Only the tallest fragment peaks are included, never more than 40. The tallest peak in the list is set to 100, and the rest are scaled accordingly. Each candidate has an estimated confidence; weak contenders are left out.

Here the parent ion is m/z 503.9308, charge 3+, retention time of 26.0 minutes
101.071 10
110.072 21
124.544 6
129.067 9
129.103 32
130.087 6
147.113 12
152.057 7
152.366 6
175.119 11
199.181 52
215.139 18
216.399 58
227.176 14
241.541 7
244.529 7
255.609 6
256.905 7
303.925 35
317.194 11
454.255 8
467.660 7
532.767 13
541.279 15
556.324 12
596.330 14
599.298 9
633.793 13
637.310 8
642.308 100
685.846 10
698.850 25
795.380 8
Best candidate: LLSDQNDKAAHAAR [0.99]
Modifications: none
Molecular formula: C62H104N22O22
Intensity explained: 53%
Bonds covered: 7 of 13
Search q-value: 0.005
Organism: Mus musculus
Explained peaks: 175.119 y1, 317.194 y3, 454.255 y4, 596.330 y6, 541.279 y10++, 642.308 y12++, 698.850 y13++, 227.176 b2, 532.767 y10-NH3++, 633.793 y12-NH3++, 199.181 a2, 101.071 immonium Q, 110.072 immonium H

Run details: Organism of origin: Mus musculus. Sample conditions: genotype: wild type; health: healthy. The digestion used trypsin. Setup: Q Exactive HF-X, HCD.